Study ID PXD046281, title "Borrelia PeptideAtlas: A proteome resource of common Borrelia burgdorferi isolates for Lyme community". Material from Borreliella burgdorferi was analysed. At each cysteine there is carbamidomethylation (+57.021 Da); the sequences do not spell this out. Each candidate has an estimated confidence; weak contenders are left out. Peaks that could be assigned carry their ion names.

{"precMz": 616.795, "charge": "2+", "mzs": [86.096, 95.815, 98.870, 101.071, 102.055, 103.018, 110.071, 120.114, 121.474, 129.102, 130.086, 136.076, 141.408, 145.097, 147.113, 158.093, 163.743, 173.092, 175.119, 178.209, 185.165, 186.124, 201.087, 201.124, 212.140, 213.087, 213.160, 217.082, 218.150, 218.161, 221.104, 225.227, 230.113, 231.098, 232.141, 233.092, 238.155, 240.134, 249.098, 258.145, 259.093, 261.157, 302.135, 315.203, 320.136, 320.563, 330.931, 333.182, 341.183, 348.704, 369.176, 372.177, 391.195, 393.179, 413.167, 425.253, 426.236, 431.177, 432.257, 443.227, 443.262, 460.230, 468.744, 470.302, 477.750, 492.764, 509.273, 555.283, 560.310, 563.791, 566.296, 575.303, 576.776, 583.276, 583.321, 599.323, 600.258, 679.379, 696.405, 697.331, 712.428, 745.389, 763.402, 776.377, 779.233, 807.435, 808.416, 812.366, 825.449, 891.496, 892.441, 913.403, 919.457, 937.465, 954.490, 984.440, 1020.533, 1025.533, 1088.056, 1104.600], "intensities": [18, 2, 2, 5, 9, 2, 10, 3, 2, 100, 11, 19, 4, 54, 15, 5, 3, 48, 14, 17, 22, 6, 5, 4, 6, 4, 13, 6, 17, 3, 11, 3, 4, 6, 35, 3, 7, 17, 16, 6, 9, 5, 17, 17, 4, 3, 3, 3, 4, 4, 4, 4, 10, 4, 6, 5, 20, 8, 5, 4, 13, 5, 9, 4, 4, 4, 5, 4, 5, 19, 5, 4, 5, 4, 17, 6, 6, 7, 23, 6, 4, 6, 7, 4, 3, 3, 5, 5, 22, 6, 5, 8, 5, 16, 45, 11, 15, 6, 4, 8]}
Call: unidentified
Neutral mass: 1231.575 Da